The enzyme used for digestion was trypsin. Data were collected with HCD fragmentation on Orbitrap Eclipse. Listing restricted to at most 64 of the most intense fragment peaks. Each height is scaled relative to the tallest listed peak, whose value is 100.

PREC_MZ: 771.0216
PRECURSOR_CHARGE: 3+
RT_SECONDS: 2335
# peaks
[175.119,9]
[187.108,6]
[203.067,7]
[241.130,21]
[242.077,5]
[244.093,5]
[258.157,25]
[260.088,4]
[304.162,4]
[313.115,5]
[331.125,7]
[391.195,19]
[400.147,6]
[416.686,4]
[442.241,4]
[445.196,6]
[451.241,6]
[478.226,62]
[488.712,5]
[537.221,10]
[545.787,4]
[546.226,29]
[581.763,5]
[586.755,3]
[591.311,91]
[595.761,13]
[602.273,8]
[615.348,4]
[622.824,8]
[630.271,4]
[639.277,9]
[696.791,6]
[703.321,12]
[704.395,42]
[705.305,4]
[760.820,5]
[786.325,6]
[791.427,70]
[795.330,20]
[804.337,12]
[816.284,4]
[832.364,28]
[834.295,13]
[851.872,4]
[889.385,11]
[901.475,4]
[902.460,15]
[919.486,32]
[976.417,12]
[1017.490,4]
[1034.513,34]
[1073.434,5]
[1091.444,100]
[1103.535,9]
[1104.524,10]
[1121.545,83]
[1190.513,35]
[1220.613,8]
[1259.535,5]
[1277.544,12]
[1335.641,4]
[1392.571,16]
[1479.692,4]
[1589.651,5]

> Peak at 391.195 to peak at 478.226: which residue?
The residue matching the gap of 87.031 is serine (S), residue mass 87.032.

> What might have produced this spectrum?
* TRPSC[+57.0215]TEGSDVSDQSILSSER, 99%

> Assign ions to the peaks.
m/z 175.119: y1
m/z 187.108: int. VS
m/z 203.067: int. SD
m/z 241.130: b2-NH3
m/z 242.077: int. GSD-H2O
m/z 244.093: int. DQ
m/z 258.157: b2
m/z 260.088: int. GSD
m/z 304.162: y2
m/z 313.115: int. SDQ-H2O
m/z 331.125: int. SDQ
m/z 391.195: y3
m/z 416.686: b7^2+
m/z 442.241: b4
m/z 445.196: b8^2+
m/z 451.241: y8-H2O^2+
m/z 478.226: y4
m/z 488.712: b9^2+
m/z 537.221: b10-H2O^2+
m/z 546.226: b10^2+
m/z 586.755: b11-H2O^2+
m/z 591.311: y5
m/z 595.761: b11^2+
m/z 602.273: b5
m/z 630.271: b12-H2O^2+
m/z 639.277: b12^2+
m/z 696.791: b13^2+
m/z 703.321: b6
m/z 704.395: y6
m/z 760.820: b14^2+
m/z 791.427: y7
m/z 795.330: b15-H2O^2+
m/z 804.337: b15^2+
m/z 832.364: b7
m/z 851.872: b16-H2O^2+
m/z 889.385: b8
m/z 901.475: y8-H2O
m/z 902.460: y8-NH3
m/z 919.486: y8
m/z 976.417: b9
m/z 1017.490: y9-NH3
m/z 1034.513: y9
m/z 1073.434: b10-H2O
m/z 1091.444: b10
m/z 1103.535: y10-H2O
m/z 1104.524: y10-NH3
m/z 1121.545: y10
m/z 1190.513: b11
m/z 1220.613: y11
m/z 1259.535: b12-H2O
m/z 1277.544: b12
m/z 1335.641: y12
m/z 1392.571: b13
m/z 1479.692: y14
m/z 1589.651: b15-H2O

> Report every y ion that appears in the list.
y1, y2, y3, y4, y5, y6, y7, y8, y9, y10, y11, y12 and y14.

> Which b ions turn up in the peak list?
b2, b4, b5, b6, b7, b8, b9, b10, b11, b12, b13, b14 and b15.